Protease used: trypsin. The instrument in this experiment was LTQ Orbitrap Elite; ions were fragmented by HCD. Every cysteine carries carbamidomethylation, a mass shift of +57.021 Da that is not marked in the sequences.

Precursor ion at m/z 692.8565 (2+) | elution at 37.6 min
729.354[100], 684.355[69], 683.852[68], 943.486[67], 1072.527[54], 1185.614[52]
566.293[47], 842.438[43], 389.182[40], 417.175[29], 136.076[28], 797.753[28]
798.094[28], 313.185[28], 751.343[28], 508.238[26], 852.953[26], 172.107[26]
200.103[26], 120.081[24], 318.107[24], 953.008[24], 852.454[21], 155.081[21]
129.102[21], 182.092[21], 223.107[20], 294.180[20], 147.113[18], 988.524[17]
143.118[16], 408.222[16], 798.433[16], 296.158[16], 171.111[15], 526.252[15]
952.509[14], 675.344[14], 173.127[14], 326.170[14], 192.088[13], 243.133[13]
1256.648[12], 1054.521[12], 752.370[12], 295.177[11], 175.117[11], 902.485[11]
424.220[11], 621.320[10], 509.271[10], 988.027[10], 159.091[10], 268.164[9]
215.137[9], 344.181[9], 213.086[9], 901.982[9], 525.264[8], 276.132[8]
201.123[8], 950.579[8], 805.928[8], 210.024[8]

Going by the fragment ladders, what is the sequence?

Neutral precursor mass: 1383.698 Da, from m/z 692.8565 at charge 2+.

Series: y; read from: C-terminus; start: water plus a proton (19.018):
y1 147.113: +128.095 = K
y2 294.180: +147.067 = F
y3 408.222: +114.042 = N
y4 509.271: +101.049 = T
y5 566.293: +57.022 = G
y6 729.354: +163.061 = Y
y7 842.438: +113.084 = L/I
y8 943.486: +101.048 = T
y9 1072.527: +129.041 = E
y10 1185.614: +113.087 = L/I
y11 1256.648: +71.034 = A
Subtract the last y ion from the whole peptide (MH+): 128.06 = Q

From the N-terminus, the b series, with one proton (1.007) as its origin:
b2 200.103: +199.096 = a gap that fits A + Q (order open)
b3 313.185: +113.082 = L/I

Answer: the peptide is QALETIYGTNFK, with calculated mass 1383.703 Da. These steps cannot tell L from I.

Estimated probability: 99%
Assigned peaks: 120.08 -> imm F, 129.10 -> y1-H2O, 136.08 -> imm Y, 147.11 -> y1, 172.11 -> a2, 182.09 -> b2-H2O, 200.10 -> b2, 215.14 -> internal TI, 243.13 -> internal LE, 294.18 -> y2, 295.18 -> b3-H2O, 296.16 -> b3-NH3, 313.19 -> b3, 326.17 -> internal LET-H2O, 344.18 -> internal LET, 408.22 -> y3, 424.22 -> b4-H2O, 509.27 -> y4, 525.26 -> b5-H2O, 526.25 -> b5-NH3, 566.29 -> y5, 683.85 -> p-H2O^2, 684.36 -> p-H2O^2 M+1, 729.35 -> y6, 842.44 -> y7, 943.49 -> y8, 1054.52 -> y9-H2O, 1072.53 -> y9, 1185.61 -> y10, 1256.65 -> y11